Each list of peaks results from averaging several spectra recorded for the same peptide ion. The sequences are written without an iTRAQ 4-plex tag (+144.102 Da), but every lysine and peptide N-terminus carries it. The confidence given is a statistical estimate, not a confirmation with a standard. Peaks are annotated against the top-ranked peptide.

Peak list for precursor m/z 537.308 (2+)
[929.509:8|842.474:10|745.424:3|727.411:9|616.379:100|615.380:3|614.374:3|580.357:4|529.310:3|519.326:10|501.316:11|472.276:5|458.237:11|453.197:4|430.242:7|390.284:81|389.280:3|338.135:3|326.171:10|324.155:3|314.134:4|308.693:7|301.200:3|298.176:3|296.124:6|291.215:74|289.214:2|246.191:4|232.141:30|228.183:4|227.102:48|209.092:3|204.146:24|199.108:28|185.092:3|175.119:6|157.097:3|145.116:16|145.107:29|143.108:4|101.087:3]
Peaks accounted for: y1 +K at 291.215; y2 +V at 390.284; y3 +E at 519.326; y4 +P at 616.379; y4^2 at 308.693; y5 +E at 745.424; y6 +P at 842.474; b1 +S at 232.141; b3 +PE at 458.237; y3-H2O at 501.316; y5-H2O at 727.411; a1 at 204.146; a2 at 301.200; a3 at 430.242; int. PE-CO at 199.108; int. PE-H2O at 209.092; int. PE at 227.102; int. PEP at 324.155; int. PEV at 326.171; int. PEPE at 453.197; intact tag at 145.107
Top candidate: SPEPEVK (confidence 99%)
Modified residues: only the fixed ones
Calculated mass: 1072.6008 Da
Intensity explained: 85%
Species: Arabidopsis thaliana
Residues the ladder does not order: none

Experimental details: The biological source of the sample is Arabidopsis thaliana. Which fragmentation method? HCD.